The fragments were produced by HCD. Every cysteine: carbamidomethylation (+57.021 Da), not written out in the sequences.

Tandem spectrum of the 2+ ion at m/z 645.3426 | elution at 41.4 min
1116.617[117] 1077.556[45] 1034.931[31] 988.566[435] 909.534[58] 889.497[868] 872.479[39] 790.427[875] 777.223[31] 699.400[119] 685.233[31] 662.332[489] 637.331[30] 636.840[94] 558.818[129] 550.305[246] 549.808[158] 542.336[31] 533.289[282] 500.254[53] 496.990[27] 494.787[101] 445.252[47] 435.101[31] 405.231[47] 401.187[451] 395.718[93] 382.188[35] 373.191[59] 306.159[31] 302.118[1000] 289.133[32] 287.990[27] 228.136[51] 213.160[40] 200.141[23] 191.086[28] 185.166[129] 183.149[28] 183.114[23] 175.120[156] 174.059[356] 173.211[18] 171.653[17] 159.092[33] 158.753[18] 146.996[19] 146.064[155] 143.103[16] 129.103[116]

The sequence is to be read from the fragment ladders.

The neutral mass calculated from the precursor m/z 645.3426 and charge 2+ is 1288.671 Da.

Here is the y series, read from the C-terminus and starting from water plus a proton (19.018):
y1 175.120: +156.102 = R
y2 306.159: +131.039 = M
y3 405.231: +99.072 = V
y4 533.289: +128.058 = Q
y5 662.332: +129.043 = E
y6 790.427: +128.095 = K
y7 889.497: +99.070 = V
y8 988.566: +99.069 = V
y9 1116.617: +128.051 = Q
Spacing between the final y ion and MH+: 173.06 = M with the terminal +42.01

b ladder, starting at 1.007 for a proton, read from the N-terminus:
b1 174.059: +173.052 = M with the terminal +42.01
b2 302.118: +128.059 = Q
b3 401.187: +99.069 = V
b4 500.254: +99.067 = V

The assignment is [Acetyl]-MQVVKEQVMR, and calculation gives its mass as 1288.663 Da.

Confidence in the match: 99%
Peaks accounted for:
146.064,a1
174.059,b1
175.120,y1
200.141,int(QV-28)
228.136,int(QV)
289.133,y2-17
302.118,b2
306.159,y2
373.191,a3
395.718,y6(2+)
401.187,b3
405.231,y3
445.252,y7(2+)
494.787,y8(2+)
500.254,b4
533.289,y4
549.808,y9-18(2+)
550.305,y9-17(2+)
558.818,y9(2+)
662.332,y5
790.427,y6
889.497,y7
988.566,y8
1116.617,y9